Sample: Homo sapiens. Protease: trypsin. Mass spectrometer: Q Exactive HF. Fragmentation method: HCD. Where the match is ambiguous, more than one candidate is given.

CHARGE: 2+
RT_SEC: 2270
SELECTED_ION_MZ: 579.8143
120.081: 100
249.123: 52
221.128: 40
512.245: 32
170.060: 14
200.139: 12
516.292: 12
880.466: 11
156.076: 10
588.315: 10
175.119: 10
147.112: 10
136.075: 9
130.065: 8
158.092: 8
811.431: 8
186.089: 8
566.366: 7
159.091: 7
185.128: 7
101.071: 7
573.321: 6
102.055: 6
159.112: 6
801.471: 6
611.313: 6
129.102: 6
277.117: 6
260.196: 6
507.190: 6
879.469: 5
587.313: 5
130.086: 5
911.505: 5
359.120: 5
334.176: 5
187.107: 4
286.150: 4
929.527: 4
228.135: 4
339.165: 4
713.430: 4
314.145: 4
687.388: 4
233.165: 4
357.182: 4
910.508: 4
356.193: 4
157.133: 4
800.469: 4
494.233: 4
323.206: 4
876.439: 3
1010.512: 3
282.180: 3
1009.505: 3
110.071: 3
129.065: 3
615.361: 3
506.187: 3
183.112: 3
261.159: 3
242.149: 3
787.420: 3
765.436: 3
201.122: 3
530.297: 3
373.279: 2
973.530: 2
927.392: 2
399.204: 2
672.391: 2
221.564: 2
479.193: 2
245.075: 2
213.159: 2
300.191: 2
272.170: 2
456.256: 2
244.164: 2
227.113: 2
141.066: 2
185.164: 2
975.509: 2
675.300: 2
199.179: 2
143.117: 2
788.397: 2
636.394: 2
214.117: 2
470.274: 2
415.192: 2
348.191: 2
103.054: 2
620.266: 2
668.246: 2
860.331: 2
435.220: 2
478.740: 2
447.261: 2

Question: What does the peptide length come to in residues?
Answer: 11 residues in total.

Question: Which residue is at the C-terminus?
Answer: H, that is, histidine.

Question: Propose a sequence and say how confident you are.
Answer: TFVSLVPTSAH (secure)

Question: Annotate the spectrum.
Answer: 110.071 is H immonium, 120.081 is F immonium, 156.076 is y1, 159.112 is VS-CO internal, 183.112 is SL-H2O internal, 185.164 is LV-CO internal, 187.107 is VS internal, 201.122 is SL internal, 213.159 is LV internal, 221.128 is a2, 227.113 is y2, 249.123 is b2, 282.180 is VSL-H2O internal, 300.191 is VSL internal, 314.145 is y3, 334.176 is FVS internal, 348.191 is b3, 415.192 is y4, 435.220 is b4, 447.261 is FVSL internal, 494.233 is y5-H2O, 512.245 is y5, 530.297 is b5-H2O, 611.313 is y6, 811.431 is y8

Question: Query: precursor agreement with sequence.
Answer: The calculated m/z is 579.8113, so the error is +5.2 ppm.